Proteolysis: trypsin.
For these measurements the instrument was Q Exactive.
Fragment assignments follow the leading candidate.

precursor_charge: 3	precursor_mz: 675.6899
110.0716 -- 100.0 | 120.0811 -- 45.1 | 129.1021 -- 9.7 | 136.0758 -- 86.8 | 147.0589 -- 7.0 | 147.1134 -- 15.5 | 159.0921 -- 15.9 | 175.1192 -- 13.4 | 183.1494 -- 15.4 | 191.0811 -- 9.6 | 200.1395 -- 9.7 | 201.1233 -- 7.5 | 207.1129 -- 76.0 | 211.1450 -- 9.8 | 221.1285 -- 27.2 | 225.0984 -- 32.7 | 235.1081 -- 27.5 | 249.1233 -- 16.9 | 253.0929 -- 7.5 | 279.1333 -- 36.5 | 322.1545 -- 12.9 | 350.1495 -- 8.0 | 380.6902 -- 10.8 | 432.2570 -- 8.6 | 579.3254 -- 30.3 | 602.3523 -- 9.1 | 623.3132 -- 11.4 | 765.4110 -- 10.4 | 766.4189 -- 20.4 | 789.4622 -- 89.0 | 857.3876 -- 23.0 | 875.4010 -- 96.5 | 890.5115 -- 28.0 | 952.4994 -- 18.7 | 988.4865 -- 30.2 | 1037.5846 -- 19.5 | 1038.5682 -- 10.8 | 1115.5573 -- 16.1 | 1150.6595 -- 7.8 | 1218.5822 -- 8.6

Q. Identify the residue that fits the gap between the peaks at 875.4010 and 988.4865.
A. The interval measures 113.0855 and matches leucine or isoleucine (L/I), residue mass 113.0841.

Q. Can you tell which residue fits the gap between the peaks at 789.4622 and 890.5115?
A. The gap equals 101.0493 and corresponds to threonine (T), which has a residue mass of 101.0477.

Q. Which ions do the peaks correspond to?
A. 175.12 = y1+ +R; 432.26 = y4+ +AVS; 579.33 = y5+ +F; 789.46 = y7+ +PI; 890.51 = y8+ +T; 1037.58 = y9+ +F; 1150.66 = y10+ +L; 225.10 = b2+ +HS; 623.31 = b6+; 380.69 = b7++ +H; 875.40 = b8+ +D; 988.49 = b9+ +L; 857.39 = b8-H2O+; 1218.58 = b11-H2O+; 183.15 = int. PI-CO; 201.12 = int. SL; 211.15 = int. PI; 221.13 = int. FT-CO; 249.12 = int. FT; 253.09 = int. DH; 110.07 = imm. H; 120.08 = imm. F

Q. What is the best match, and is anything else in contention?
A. HSLGIDHDLFTPIFAVSR (prob. 99%)

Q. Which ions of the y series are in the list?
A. y1, y4, y5, y7, y8, y9 and y10.